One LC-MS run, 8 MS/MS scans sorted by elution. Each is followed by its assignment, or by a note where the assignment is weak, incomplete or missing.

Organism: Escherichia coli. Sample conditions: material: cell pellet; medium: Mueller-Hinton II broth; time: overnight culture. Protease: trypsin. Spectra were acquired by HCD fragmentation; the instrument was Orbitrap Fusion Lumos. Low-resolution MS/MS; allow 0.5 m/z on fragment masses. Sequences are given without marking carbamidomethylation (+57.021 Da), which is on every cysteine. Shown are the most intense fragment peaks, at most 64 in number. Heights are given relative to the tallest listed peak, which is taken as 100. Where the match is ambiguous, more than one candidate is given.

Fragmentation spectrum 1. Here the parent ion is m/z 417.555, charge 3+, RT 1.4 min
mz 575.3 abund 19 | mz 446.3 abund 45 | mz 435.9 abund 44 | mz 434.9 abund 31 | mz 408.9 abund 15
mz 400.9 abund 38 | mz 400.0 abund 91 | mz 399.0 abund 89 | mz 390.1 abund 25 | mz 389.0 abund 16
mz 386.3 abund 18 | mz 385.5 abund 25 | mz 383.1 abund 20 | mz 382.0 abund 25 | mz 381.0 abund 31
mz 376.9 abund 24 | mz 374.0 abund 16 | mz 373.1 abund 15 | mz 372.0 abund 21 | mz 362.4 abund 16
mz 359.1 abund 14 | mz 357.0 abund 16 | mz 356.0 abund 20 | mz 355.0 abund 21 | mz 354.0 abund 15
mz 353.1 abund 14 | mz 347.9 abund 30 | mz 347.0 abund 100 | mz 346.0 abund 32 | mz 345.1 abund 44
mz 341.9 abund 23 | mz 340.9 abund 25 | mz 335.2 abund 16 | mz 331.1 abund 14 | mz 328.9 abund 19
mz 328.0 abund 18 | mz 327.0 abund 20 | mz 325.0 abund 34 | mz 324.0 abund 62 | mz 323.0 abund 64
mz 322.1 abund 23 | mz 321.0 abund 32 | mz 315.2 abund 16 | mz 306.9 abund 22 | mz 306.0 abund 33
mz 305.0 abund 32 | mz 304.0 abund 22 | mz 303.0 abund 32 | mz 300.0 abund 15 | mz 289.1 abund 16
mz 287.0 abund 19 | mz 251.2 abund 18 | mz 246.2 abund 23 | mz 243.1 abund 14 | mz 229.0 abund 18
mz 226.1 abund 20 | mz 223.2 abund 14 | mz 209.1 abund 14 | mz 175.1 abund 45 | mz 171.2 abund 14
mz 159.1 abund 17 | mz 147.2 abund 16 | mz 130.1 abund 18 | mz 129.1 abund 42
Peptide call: KNKGM(+15.99)TETVAR 90%
Bond coverage: 5 of 10
Measured neutral mass: 1249.643 Da
Fragment matches: [(175.1, "y1"), (246.2, "y2"), (345.1, "y3"), (446.3, "y4"), (243.1, "b2"), (303.0, "b8 3+"), (575.3, "y5 or b5")]

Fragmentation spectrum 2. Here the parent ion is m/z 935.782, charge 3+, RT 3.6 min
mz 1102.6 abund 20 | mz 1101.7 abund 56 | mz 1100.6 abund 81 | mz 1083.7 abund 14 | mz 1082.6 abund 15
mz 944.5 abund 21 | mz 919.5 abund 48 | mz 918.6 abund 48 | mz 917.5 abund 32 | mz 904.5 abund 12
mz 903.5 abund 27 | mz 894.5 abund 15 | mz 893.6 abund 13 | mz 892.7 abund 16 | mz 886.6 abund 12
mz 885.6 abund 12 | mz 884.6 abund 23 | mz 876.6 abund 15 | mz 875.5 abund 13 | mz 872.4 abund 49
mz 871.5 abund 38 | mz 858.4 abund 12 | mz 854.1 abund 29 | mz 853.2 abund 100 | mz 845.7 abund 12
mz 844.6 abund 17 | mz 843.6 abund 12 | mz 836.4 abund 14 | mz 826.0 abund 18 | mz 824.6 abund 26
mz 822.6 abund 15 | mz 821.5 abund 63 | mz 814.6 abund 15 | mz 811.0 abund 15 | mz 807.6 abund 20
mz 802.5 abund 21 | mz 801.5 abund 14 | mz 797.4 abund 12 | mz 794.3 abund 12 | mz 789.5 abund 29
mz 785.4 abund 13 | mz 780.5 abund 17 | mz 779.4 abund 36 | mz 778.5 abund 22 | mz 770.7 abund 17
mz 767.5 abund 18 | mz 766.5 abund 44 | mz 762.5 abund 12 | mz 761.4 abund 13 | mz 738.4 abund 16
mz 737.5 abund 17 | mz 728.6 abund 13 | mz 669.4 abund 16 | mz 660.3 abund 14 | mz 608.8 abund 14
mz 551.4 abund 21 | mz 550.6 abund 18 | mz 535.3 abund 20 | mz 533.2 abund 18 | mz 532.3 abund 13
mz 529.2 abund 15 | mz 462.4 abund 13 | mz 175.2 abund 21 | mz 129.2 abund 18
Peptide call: unidentified
Measured neutral mass: 2804.324 Da

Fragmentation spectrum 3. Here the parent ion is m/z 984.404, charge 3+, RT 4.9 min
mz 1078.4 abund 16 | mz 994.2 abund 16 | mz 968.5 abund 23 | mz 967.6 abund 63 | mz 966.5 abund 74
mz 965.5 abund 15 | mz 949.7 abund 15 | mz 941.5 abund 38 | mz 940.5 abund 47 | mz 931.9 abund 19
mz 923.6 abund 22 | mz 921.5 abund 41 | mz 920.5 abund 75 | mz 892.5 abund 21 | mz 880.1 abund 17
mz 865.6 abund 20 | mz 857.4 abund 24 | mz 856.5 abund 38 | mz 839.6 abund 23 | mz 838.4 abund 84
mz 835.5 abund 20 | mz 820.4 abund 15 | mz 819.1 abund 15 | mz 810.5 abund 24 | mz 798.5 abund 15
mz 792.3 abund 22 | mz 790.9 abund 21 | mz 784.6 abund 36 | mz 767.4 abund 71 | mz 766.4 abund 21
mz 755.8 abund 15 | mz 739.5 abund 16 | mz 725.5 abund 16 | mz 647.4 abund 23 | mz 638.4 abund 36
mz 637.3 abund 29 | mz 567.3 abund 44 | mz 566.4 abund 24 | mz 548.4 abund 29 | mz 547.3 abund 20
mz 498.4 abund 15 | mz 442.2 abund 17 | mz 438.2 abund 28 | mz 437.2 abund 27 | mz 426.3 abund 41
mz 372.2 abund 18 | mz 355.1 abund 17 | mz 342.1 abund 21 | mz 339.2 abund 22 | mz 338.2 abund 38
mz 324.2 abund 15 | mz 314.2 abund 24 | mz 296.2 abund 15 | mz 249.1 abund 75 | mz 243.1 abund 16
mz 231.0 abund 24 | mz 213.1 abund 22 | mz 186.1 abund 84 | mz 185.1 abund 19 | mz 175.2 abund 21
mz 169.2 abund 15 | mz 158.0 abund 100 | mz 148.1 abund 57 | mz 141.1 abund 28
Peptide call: unidentified
Measured neutral mass: 2950.190 Da

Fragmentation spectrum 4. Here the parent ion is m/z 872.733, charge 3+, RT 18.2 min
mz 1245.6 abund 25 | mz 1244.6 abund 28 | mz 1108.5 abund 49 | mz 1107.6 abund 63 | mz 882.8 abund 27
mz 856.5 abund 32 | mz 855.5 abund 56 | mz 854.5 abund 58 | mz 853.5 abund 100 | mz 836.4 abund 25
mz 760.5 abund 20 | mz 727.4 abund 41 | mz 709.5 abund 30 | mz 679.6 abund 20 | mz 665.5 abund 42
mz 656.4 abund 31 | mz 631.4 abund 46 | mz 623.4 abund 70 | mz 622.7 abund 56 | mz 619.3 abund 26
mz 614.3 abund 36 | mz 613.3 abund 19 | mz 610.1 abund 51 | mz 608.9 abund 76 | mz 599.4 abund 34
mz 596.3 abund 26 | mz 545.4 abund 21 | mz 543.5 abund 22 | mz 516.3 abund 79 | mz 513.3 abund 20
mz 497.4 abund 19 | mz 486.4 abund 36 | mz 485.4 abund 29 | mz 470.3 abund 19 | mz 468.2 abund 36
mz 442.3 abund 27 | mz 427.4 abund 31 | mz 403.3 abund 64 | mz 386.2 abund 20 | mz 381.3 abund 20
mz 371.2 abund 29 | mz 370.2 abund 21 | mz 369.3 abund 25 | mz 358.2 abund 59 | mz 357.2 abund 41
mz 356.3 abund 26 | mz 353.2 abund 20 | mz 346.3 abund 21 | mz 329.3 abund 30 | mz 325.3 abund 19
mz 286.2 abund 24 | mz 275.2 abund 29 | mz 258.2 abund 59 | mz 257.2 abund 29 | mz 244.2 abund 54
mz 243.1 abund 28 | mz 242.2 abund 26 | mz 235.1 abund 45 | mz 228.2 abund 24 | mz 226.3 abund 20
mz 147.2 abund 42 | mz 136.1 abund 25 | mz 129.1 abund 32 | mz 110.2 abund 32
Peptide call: ASSFNTERVDHIYQDPHTCNPK 90%
Bond coverage: 9 of 21
Measured neutral mass: 2615.177 Da
Fragment matches: [(147.2, "y1"), (244.2, "y2"), (358.2, "y3"), (619.3, "y5"), (853.5, "y7"), (427.4, "y7 2+"), (369.3, "b7 2+"), (1107.6, "b10"), (1244.6, "b11"), (622.7, "b11 2+"), (679.6, "b12 2+"), (882.8, "b15 2+"), (129.1, "y1-H2O"), (226.3, "y2-H2O"), (836.4, "y7-NH3"), (228.2, "b3-H2O"), (110.2, "H immonium"), (136.1, "Y immonium"), (854.5, "y7 M+1"), (1108.5, "b10 M+1"), (1245.6, "b11 M+1")]

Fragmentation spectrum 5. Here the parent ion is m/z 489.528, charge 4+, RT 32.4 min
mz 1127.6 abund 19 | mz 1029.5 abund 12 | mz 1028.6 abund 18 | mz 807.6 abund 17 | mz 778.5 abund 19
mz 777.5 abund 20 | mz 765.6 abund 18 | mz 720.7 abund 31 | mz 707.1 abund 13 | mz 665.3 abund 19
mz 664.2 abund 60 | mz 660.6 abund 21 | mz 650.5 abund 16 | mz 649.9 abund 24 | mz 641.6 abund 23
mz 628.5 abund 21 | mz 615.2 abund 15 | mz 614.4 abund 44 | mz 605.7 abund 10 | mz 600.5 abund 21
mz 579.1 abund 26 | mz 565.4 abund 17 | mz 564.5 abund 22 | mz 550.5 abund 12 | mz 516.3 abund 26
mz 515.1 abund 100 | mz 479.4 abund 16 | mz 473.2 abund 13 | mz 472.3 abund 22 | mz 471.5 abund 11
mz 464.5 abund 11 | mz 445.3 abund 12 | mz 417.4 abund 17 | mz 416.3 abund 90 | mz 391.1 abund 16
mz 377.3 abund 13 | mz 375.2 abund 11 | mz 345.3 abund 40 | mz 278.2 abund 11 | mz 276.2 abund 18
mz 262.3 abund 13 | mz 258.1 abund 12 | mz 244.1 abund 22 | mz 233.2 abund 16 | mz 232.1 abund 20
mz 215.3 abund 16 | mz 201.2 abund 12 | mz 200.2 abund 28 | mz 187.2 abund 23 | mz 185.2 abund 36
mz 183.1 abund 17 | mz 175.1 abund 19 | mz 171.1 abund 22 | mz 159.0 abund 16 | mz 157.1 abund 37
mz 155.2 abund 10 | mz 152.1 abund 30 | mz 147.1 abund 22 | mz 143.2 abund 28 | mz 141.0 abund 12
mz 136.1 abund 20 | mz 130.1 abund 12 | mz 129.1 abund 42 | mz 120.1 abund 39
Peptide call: unassigned
Measured neutral mass: 1954.083 Da

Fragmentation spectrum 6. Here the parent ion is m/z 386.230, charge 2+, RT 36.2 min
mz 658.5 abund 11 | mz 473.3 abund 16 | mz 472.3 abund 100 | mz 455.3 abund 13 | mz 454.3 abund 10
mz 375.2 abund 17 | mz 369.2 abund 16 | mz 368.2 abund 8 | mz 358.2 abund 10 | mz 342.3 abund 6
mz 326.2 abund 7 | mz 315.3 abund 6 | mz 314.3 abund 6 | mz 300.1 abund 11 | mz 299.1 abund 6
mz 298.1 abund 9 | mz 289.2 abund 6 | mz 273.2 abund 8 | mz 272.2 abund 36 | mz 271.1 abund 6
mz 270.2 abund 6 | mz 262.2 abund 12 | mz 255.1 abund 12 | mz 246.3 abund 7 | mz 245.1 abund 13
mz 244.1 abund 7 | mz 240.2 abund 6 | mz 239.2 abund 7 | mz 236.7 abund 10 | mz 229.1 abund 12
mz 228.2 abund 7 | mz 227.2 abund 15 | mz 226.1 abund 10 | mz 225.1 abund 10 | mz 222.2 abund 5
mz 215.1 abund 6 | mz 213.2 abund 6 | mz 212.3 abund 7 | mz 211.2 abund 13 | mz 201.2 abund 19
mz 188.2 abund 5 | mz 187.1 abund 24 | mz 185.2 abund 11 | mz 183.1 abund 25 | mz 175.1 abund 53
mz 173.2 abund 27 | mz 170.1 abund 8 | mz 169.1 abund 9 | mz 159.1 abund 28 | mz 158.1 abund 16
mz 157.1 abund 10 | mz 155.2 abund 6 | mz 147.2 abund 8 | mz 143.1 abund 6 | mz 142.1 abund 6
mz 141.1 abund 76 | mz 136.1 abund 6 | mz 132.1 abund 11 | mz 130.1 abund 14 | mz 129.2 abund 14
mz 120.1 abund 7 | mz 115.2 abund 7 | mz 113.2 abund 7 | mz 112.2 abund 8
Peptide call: KGNPLSR 55%
Measured neutral mass: 770.445 Da
Fragment matches: [(175.1, "y1"), (262.2, "y2"), (375.2, "y3"), (472.3, "y4"), (236.7, "y4 2+"), (300.1, "b3"), (157.1, "y1-H2O"), (244.1, "y2-H2O"), (245.1, "y2-NH3"), (358.2, "y3-NH3"), (454.3, "y4-H2O"), (455.3, "y4-NH3"), (169.1, "b2-NH3"), (272.2, "a3"), (158.1, "a2 or y1-NH3"), (473.3, "y4 M+1")]

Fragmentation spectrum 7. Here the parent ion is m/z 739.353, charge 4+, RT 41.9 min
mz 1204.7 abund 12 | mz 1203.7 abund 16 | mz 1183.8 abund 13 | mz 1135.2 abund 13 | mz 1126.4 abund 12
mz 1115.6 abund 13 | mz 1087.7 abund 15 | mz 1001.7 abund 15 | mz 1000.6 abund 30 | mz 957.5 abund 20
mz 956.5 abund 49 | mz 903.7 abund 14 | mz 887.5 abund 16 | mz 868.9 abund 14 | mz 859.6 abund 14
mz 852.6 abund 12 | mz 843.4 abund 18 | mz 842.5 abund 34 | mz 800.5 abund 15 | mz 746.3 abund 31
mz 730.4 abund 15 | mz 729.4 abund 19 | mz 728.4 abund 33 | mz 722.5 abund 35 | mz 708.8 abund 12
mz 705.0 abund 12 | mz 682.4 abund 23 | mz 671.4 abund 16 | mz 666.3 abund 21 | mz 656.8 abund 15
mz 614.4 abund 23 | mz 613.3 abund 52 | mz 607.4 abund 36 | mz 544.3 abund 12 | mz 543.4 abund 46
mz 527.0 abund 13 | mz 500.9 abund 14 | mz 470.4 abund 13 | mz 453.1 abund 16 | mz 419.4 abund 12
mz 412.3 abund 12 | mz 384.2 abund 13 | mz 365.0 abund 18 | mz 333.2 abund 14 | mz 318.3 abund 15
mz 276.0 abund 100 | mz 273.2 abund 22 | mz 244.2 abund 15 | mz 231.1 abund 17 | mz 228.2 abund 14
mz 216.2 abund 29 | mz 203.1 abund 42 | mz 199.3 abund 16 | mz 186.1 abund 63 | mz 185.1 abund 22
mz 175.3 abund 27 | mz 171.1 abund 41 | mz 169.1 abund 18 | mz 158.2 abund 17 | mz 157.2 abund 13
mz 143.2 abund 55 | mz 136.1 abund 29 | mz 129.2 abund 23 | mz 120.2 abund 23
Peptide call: unidentified
Measured neutral mass: 2953.383 Da

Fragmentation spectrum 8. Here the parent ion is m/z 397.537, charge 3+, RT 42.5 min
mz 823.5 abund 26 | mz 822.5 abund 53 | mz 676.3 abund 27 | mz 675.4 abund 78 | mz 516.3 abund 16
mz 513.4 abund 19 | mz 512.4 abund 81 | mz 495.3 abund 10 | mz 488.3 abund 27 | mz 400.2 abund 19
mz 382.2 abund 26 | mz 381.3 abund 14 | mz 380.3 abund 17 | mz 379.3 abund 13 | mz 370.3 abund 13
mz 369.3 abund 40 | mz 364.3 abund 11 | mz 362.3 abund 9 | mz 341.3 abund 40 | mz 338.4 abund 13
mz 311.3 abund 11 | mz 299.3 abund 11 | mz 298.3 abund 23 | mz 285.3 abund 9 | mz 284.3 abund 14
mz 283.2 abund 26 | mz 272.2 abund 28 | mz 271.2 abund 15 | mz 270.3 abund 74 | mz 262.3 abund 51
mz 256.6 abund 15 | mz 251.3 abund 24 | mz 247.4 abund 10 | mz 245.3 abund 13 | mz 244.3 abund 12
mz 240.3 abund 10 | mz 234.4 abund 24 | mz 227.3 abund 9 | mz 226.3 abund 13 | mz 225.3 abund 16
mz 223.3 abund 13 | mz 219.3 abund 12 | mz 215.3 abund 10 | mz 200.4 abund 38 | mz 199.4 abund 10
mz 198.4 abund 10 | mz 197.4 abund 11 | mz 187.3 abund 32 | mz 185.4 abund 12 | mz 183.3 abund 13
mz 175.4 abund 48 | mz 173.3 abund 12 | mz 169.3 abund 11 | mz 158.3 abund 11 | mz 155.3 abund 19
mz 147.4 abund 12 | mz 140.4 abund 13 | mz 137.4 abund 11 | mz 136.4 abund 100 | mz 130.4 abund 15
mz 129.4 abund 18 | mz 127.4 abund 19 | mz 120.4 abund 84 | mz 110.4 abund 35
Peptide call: unidentified
Measured neutral mass: 1189.589 Da